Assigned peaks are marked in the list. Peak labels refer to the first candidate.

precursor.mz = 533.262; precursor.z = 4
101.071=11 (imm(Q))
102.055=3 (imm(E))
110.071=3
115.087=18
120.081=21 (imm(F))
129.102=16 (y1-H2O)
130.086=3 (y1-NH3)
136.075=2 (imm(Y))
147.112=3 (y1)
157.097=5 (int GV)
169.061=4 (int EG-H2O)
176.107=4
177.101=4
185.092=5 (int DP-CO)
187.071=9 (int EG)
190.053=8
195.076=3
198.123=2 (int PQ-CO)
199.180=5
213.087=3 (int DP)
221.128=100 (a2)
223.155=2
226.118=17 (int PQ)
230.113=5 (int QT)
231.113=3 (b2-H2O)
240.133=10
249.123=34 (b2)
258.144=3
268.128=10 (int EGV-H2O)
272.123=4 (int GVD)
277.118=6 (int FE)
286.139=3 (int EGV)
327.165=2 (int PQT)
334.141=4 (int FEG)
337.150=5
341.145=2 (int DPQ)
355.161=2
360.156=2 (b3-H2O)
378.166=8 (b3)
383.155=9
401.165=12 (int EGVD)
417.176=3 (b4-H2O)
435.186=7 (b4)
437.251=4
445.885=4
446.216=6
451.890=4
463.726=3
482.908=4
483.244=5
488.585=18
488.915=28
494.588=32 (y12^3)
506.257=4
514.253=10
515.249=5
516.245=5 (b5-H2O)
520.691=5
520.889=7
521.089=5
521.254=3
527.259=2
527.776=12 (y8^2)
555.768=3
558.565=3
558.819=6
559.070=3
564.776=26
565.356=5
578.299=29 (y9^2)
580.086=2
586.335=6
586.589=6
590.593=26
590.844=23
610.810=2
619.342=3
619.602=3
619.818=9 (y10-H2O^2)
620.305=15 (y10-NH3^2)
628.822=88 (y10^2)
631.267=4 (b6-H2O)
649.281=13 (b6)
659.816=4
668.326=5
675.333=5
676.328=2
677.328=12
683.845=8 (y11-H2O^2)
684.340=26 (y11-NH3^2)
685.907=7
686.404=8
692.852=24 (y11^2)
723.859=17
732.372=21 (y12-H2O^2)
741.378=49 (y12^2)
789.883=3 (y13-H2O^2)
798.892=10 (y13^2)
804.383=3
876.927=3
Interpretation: TFEGVDPQTTSMRDVYRK (confidence 99%)
Modifications: none
Bond coverage: 10 of 17
Species: Homo sapiens
Precursor neutral mass: 2129.019 Da

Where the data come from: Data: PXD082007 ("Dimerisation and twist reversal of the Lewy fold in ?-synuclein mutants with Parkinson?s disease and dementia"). Source organism: Homo sapiens. Recorded for this sample: material: brain; extract: sarkosyl-insoluble fraction; method: label-free LC-MS/MS, Q Exactive Plus. The sample was digested using trypsin. The fragments were produced by HCD.